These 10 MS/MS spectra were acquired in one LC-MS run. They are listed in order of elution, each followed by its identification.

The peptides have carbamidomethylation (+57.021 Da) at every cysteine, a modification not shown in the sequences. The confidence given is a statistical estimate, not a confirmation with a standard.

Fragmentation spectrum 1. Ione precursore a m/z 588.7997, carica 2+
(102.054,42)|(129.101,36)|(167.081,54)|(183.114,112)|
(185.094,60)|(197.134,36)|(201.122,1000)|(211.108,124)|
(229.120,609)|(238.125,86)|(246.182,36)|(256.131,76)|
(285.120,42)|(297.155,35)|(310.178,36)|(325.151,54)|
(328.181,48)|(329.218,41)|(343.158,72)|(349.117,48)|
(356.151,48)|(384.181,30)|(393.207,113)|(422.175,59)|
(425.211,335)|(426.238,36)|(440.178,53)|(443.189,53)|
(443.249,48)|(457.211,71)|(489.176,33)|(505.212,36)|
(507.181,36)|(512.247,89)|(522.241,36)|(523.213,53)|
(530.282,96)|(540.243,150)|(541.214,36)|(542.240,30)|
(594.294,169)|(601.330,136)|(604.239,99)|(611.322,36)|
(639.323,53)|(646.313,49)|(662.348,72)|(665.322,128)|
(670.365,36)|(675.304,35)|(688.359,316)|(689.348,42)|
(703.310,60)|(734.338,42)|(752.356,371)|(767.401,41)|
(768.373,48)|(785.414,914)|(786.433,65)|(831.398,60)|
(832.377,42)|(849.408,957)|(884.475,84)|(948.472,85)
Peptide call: EVVPSASNM(ox)VK - 0.99
Precursor error: -0.7 ppm | Bonds covered: 7 of 10 | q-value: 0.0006 | Protein: Cysteine rich secretory protein 1 (CRISP1, G1TN97) | Observed mass: 1175.585 Da
Assigned peaks:
a2	201.122
y8	849.408
y8-CH4SO	785.414
b2	229.120
y7	752.356
y8(2+)	425.211
y7-CH4SO	688.359
y5	594.294
y6-CH4SO	601.330
y6	665.322
b2-H2O	211.108
y3	393.207
internal PSASNM(ox)	604.239
y9	948.472
y9-CH4SO	884.475
internal PSAS	343.158
y8-H2O	831.398
b3	328.181
internal SNM(ox)	349.117
y8-NH3	832.377
a1	102.054
y7-H2O	734.338
y3-CH4SO	329.218
y1-H2O	129.101
y2	246.182
b3-H2O	310.178

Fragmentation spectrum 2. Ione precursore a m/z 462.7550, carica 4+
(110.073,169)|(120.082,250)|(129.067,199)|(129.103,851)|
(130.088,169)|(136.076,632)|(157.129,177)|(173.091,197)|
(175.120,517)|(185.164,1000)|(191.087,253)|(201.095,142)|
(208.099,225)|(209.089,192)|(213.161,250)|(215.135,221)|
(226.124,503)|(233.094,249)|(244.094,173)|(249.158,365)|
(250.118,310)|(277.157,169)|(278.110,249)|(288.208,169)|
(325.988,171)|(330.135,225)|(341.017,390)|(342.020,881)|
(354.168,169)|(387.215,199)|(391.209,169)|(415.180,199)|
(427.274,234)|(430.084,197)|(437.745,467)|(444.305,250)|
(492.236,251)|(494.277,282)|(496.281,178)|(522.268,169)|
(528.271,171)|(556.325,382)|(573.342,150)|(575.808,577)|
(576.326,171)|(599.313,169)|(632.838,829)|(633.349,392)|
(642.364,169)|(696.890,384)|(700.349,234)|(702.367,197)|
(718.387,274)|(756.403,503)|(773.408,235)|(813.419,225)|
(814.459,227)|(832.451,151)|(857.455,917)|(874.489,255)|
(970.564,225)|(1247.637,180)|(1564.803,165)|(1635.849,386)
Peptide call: VLAGDKNYITAEELRR - 0.99
Precursor error: +0.4 ppm | Bonds covered: 11 of 15 | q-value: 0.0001 | Protein: Actinin alpha 4 (ACTN4, G1TUC8) | Observed mass: 1846.991 Da
Assigned peaks:
a2	185.164
y7-NH3	857.455
y10(2+)	632.838
immonium Y	136.076
y9(2+)	575.808
y1	175.120
y6-NH3	756.403
y7(2+)	437.745
y14	1635.849
y11(2+)	696.890
y4-NH3	556.325
y8(2+)	494.277
y7	874.489
b2	213.161
y3	444.305
y3-NH3	427.274
y6(2+)	387.215
internal AG	129.067
internal TA	173.091
y10-NH3	1247.637
internal AGD	244.094
internal YI	277.157
y13(3+)	522.268
y13	1564.803
y4	573.342

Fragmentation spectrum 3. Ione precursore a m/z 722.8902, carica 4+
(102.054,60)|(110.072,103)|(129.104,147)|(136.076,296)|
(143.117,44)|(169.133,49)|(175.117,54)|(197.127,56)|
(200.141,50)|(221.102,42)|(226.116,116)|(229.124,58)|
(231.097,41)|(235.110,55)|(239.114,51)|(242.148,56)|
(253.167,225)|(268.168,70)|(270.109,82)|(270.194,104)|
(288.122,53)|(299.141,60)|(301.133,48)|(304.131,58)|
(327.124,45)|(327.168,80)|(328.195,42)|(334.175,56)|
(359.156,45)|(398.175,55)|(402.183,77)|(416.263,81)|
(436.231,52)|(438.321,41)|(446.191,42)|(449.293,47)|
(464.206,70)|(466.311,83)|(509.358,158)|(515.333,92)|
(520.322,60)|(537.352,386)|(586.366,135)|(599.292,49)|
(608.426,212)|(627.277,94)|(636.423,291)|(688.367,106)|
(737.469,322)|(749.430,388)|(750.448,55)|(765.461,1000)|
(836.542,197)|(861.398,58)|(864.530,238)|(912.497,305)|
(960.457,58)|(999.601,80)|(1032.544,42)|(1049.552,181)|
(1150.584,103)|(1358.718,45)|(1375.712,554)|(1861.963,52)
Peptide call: LRPVAVEVYGTEAKPQTHYYAVAVAR - 0.99
Precursor error: -1.0 ppm | Bonds covered: 16 of 25 | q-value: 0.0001 | Protein: Lactotransferrin (LTF, G1TFW8) | Observed mass: 2887.532 Da
Assigned peaks:
b7	765.461
y12	1375.712
y7	749.430
b5	537.352
a7	737.469
y8	912.497
immonium Y	136.076
b6	636.423
b8	864.530
b2-NH3	253.167
a6	608.426
y9	1049.552
a5	509.358
y6	586.366
y12(2+)	688.367
b2	270.194
y10	1150.584
immonium H	110.072
y5	515.333
b4	466.311
y4	416.263
internal PQT	327.168
internal PVA	268.168
immonium E	102.054
b5-NH3	520.322
internal PV	197.127
internal AVA	242.148
internal YAV	334.175
internal YA	235.110
y1	175.117
y17	1861.963
internal TH	239.114
internal AK	200.141
internal PV-CO	169.133
b4-NH3	449.293
internal GTEA	359.156
y3-NH3	328.195
internal TH-H2O	221.102
y9-NH3	1032.544
a4	438.321
internal TE	231.097

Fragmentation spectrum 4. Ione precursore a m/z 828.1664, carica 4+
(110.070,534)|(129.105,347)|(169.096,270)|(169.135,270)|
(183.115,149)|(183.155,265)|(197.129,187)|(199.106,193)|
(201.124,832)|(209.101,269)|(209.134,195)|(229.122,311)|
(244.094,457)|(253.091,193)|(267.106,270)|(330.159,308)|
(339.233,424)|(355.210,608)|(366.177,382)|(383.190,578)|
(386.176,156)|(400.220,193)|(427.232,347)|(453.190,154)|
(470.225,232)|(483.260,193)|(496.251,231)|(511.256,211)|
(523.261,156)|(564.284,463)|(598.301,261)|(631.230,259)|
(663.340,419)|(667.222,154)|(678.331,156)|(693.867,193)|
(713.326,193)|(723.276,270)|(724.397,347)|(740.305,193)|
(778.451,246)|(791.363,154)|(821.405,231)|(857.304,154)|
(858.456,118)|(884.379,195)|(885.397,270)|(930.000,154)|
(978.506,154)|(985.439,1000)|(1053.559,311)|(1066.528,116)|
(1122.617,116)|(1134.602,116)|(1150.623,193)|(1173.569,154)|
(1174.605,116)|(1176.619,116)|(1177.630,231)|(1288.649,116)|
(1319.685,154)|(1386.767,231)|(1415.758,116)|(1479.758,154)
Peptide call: DLTPLKQQEPSLEHVPAVDQVTGNDQDHAK - 0.90
Precursor error: +2.8 ppm | Bonds covered: 10 of 29 | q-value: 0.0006 | Observed mass: 3308.636 Da
Assigned peaks:
y9	985.439
a2	201.124
y3	355.210
immonium H	110.070
internal PSLEH	564.284
internal EHV	366.177
b2	229.122
b9	1053.559
y5	598.301
b7-H2O	778.451
internal PAVDQ	511.256
y8	884.379
y6	713.326
b10	1150.623
b13	1479.758
b15(2+)	858.456
a10	1122.617

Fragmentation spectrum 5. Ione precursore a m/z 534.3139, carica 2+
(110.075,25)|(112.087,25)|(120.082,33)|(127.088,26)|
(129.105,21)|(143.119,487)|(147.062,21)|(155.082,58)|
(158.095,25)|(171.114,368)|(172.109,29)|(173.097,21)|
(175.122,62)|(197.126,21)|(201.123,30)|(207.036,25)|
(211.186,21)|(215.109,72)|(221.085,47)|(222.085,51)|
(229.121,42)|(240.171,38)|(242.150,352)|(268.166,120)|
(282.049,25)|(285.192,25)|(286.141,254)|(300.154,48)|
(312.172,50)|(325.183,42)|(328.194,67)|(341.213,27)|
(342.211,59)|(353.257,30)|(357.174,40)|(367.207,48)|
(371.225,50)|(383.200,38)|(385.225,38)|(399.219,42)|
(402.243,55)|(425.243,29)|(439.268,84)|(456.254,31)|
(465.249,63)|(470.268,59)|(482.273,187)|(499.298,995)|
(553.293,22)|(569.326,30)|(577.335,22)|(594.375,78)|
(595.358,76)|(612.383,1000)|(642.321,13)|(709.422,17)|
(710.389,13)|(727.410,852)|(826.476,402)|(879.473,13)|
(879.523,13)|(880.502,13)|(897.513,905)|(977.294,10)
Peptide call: AVAVDLPGLGR - 0.99
Precursor error: -0.2 ppm | Bonds covered: 7 of 10 | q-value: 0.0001 | Protein: Putative protein-lysine deacylase ABHD14B (ABHD14B, G1SYE0) | Observed mass: 1066.613 Da
Assigned peaks:
y6	612.383
y5	499.298
y9	897.513
y7	727.410
a2	143.119
y8	826.476
b2	171.114
b3	242.150
internal AVD	286.141
y5-NH3	482.273
internal LPG	268.166
y6-NH3	595.358
y3-NH3	328.194
y1	175.122
internal PG	155.082
y4	402.243
y4-NH3	385.225
b5	456.254
b6	569.326
b4	341.213
internal PG-CO	127.088
immonium R-NH3	112.087
y1-NH3	158.095
y7-NH3	710.389
y9-NH3	880.502

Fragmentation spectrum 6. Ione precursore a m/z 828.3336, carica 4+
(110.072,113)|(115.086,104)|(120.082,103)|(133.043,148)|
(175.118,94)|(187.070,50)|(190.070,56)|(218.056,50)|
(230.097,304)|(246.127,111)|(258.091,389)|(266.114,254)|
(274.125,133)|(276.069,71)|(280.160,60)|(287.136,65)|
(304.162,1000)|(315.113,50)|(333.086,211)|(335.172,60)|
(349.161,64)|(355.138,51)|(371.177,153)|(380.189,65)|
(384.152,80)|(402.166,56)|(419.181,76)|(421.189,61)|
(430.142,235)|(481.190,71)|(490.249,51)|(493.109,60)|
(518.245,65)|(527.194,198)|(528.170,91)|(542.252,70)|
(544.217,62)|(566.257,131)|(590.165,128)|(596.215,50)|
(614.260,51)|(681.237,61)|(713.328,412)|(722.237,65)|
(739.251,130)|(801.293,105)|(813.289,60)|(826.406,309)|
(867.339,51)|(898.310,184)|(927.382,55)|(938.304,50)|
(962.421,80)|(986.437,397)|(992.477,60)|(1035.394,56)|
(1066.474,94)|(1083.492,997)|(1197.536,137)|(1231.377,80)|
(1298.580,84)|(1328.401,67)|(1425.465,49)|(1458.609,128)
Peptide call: EGPPCGDCPNHCDDKLCTNPCLFFDER - 0.90
Precursor error: +0.3 ppm | Bonds covered: 12 of 26 | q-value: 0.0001 | Protein: Cysteine rich secretory protein 1 (CRISP1, G1TN97) | Observed mass: 3309.305 Da
Assigned peaks:
y2	304.162
y8	1083.492
y5	713.328
y7	986.437
internal PC	258.091
y6	826.406
internal PC-CO	230.097
b3-H2O	266.114
internal CGD	333.086
internal PPCGD	527.194
internal PCL	371.177
immonium C(cam)	133.043
y9	1197.536
y4	566.257
internal PCGDC	590.165
y11	1458.609
immonium H	110.072
immonium F	120.082
y1	175.118
y8-NH3	1066.474
y10	1298.580
y3	419.181
y8(2+)	542.252
internal PCLF	518.245
y2-NH3	287.136
internal PNH	349.161
internal CLF	421.189
y3-NH3	402.166
b2	187.070
internal PCG	315.113

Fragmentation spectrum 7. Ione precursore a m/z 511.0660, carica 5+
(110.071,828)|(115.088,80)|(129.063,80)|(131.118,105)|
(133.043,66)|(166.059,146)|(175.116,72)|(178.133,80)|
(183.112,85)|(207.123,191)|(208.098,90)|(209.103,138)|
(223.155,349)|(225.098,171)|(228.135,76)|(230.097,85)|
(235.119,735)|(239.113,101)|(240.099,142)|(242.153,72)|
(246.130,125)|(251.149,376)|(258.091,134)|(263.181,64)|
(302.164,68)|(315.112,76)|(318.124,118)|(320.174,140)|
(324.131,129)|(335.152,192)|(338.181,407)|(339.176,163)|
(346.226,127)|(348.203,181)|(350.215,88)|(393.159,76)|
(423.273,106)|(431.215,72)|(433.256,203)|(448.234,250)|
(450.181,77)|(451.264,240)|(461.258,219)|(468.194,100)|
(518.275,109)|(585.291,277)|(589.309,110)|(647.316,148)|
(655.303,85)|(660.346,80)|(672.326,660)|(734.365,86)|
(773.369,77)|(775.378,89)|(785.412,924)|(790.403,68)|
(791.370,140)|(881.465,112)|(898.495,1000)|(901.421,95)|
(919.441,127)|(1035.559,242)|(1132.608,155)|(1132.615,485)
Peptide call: LQQVLHADSGPCLPHLLSHLCR - 0.90
Precursor error: -0.4 ppm | Bonds covered: 10 of 21 | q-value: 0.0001 | Observed mass: 2550.294 Da
Assigned peaks:
y7	898.495
y6	785.412
immonium H	110.071
internal PH	235.119
y5	672.326
internal LSH	338.181
internal LH	251.149
internal LH-CO	223.155
y4	585.291
y3	448.234
y8	1035.559
b4-H2O	451.264
y2	335.152
internal PH-CO	207.123
internal LPH	348.203
internal SH	225.098
y9	1132.608
internal LSH-H2O	320.174
internal HA	209.103
internal PC	258.091
internal HAD	324.131
y2-NH3	318.124
y7-NH3	881.465
y8(2+)	518.275
internal PC-CO	230.097
y5-NH3	655.303
internal QV	228.135
internal GPC	315.112
y3-NH3	431.215
y1	175.116
b2	242.153
immonium C(cam)	133.043

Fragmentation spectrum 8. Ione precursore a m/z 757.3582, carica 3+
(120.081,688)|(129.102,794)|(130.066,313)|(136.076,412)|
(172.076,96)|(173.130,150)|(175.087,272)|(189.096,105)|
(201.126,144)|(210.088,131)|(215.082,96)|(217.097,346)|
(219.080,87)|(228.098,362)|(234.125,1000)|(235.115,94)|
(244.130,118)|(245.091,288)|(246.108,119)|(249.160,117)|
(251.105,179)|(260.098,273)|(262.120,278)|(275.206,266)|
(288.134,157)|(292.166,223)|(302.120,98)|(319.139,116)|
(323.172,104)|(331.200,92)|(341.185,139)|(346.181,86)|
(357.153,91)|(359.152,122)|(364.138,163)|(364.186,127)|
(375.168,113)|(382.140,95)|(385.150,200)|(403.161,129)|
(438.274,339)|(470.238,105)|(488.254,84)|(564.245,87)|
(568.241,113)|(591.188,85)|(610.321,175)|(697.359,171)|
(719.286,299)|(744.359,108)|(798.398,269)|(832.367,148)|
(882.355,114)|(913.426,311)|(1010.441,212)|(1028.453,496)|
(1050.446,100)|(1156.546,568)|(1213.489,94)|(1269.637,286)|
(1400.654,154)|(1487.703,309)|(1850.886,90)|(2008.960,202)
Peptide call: NFGTSLYSMIKDDTSGDYKK - 0.99
Precursor error: -2.0 ppm | Bonds covered: 14 of 19 | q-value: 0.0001 | Protein: Annexin (ANXA5, G1TED6) | Observed mass: 2269.053 Da
Assigned peaks:
a2	234.125
y1-H2O	129.102
immonium F	120.081
y10	1156.546
y9	1028.453
immonium Y	136.076
internal GTS-H2O	228.098
y3	438.274
y8	913.426
y13	1487.703
b2-NH3	245.091
y11	1269.637
b2	262.120
y7	798.398
y2	275.206
internal YK	292.166
y9-H2O	1010.441
y18	2008.960
internal YS	251.105
y5	610.321
y6	697.359
y12	1400.654
b4-NH3	403.161
internal SLY	364.186
internal GTS	246.108
internal KD	244.130
b3	319.139
y13(2+)	744.359
y16	1850.886
internal SM	219.080
internal MIKD	488.254

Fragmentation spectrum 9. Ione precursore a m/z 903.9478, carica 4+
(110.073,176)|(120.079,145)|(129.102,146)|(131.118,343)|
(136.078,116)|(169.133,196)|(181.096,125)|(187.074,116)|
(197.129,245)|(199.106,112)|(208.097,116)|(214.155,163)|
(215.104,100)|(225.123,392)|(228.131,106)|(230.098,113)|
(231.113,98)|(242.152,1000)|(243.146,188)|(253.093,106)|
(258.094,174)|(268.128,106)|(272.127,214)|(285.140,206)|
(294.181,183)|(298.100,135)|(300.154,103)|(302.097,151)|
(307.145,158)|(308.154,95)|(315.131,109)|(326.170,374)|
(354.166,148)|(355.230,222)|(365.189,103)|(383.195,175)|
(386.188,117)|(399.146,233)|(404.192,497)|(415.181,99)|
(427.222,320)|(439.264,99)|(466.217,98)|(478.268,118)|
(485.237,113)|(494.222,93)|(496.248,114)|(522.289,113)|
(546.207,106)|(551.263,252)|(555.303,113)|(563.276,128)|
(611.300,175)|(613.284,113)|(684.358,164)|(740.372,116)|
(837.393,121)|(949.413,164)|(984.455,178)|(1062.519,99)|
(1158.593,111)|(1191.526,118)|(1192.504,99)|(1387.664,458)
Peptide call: LQIVDGEPSPTIDKFTAVQGEPVEITCHFPCK - 0.90
Precursor error: -0.5 ppm | Bonds covered: 8 of 31 | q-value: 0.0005 | Protein: Polymeric immunoglobulin receptor (PIGR, P01832) | Observed mass: 3611.762 Da
Assigned peaks:
b2	242.152
y3	404.192
y11	1387.664
b2-NH3	225.123
internal EPV	326.170
internal PTID	427.222
y4	551.263
internal TCH	399.146
b3	355.230
internal VDG	272.127
immonium H	110.073
internal PSPTID	611.300
internal PSPT	383.195
y7	949.413
a2	214.155
y2	307.145
internal DGE	302.097
y1-H2O	129.102
immonium F	120.079
y9	1191.526
y3-H2O	386.188
internal QGE	315.131

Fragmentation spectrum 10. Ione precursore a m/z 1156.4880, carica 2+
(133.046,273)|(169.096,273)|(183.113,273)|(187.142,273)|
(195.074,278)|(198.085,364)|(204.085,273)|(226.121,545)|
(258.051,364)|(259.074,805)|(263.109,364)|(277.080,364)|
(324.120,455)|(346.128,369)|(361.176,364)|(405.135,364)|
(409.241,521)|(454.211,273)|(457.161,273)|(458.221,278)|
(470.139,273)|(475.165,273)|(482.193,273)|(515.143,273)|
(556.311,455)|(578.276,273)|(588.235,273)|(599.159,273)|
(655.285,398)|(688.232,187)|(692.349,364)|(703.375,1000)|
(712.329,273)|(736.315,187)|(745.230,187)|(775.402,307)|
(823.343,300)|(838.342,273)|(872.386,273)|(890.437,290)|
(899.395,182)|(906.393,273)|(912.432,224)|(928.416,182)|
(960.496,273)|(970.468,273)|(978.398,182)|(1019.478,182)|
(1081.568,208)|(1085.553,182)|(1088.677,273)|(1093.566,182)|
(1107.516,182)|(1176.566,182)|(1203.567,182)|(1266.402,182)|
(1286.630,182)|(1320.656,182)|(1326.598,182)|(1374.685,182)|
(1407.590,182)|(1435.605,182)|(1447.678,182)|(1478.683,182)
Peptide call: EM(ox)ECNEECNALNVFFYVK - 0.90
Precursor error: +0.8 ppm | Bonds covered: 5 of 17 | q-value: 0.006 | Protein: Lipocalin/cytosolic fatty-acid binding domain-containing protein (LOC103347146, A0A5F9D7J5) | Observed mass: 2310.961 Da
Assigned peaks:
y5	703.375
b2-H2O	259.074
y3	409.241
y4	556.311
b2	277.080
y11	1374.685

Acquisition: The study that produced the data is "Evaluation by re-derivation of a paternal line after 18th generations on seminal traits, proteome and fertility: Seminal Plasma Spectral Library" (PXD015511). The sample derives from Oryctolagus cuniculus. Sample details: strain: paternal line R; material: seminal plasma; extract: 1D SDS-PAGE gel slices, in-gel trypsin digest. The enzyme used for digestion was trypsin. Instrument | TripleTOF 5600.